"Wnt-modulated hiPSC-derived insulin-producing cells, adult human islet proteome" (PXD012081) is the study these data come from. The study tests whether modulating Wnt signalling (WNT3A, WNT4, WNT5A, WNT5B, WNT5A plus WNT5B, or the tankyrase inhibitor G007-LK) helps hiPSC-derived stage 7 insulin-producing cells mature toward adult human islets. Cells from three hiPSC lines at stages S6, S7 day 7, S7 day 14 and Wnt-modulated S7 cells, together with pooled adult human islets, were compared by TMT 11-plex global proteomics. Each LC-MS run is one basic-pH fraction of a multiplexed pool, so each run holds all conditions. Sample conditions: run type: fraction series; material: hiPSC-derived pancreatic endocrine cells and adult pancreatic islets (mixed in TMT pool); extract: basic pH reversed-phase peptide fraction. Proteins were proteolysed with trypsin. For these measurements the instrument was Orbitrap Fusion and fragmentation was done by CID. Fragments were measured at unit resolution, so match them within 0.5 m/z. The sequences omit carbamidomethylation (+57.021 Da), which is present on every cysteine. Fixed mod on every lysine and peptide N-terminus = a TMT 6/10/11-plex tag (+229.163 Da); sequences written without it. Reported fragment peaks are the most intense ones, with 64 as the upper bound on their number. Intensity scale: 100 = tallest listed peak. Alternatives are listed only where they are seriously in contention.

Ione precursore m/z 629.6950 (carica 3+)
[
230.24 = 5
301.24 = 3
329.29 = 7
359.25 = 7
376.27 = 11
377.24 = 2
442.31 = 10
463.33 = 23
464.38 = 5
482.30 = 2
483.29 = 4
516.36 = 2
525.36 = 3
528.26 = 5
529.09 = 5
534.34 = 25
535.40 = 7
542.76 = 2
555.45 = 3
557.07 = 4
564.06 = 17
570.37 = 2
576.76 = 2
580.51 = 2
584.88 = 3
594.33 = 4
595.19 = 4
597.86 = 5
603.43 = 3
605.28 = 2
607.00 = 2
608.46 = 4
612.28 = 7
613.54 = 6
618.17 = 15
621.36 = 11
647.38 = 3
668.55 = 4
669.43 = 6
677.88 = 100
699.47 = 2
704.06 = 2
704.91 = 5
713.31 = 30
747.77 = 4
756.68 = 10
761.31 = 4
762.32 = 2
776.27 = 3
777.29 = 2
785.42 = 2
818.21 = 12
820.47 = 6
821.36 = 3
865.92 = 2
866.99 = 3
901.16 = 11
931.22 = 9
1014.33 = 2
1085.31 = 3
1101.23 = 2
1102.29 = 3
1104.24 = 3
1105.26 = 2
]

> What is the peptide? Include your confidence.
QVLENNQANLASK
Probability: 0.99

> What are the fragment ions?
  713.31 b11++
  534.34 y3
  463.33 y2
  564.06 b8++
  376.27 y1
  756.68 b12++ or y12-H2O++
  535.40 y3 isotope
  647.38 y4
  516.36 y3-H2O
  699.47 b4
  570.37 b3
  377.24 y1 isotope

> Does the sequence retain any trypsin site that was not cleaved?
Count: 0.

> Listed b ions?
b3, b4, b8 and b11.